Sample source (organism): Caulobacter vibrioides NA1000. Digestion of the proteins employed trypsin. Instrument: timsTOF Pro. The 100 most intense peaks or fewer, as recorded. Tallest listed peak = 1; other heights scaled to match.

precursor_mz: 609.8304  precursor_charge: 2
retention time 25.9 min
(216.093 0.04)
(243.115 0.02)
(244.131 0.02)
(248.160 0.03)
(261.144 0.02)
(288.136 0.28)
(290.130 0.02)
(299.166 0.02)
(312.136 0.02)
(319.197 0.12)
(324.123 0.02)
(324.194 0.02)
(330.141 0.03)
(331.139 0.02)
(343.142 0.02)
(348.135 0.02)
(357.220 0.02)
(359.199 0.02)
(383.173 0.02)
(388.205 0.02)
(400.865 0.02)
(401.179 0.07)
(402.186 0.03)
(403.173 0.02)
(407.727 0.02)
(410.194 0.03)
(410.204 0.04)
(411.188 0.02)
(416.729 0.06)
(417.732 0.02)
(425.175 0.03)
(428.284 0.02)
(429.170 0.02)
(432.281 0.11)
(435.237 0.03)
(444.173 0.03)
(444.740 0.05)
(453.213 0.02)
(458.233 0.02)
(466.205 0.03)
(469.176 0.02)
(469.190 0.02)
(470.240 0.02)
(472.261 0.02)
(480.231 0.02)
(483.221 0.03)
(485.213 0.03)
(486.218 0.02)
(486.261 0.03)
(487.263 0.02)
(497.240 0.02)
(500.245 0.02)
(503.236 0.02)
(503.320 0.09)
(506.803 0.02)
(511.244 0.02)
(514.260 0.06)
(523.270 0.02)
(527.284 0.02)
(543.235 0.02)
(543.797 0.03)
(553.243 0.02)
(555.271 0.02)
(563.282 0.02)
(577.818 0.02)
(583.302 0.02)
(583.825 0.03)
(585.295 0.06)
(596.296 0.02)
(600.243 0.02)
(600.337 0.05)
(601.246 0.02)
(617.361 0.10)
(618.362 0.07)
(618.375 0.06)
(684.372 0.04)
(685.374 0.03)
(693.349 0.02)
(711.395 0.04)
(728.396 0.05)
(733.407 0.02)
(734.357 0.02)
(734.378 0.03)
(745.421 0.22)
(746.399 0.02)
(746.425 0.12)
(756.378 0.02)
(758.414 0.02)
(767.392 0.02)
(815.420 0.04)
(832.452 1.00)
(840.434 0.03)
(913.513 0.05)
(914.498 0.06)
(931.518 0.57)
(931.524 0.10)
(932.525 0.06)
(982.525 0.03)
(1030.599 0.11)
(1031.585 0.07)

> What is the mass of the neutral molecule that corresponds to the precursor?
Using (m/z − 1.00728) × 2, the mass is 1217.646 Da.

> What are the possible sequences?
GMVVSQNAIATK
Chance of being right: 0.99

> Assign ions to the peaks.
y8 = 832.45, y9 = 931.52, b3 = 288.14, y7 = 745.42, y3 = 319.20, y7 isotope = 746.43, y4 = 432.28, y6 = 617.36, y5 = 503.32, SQNA internal = 401.18, y6 isotope = 618.36, y9-NH3 = 914.50, y9 isotope = 932.53, y8++ = 416.73, y7-NH3 = 728.40, y6-NH3 = 600.34, y9-H2O = 913.51, y8-NH3 = 815.42, SQNA internal isotope = 402.19, y2 = 248.16, SQN internal = 330.14, y8-H2O++ = 407.73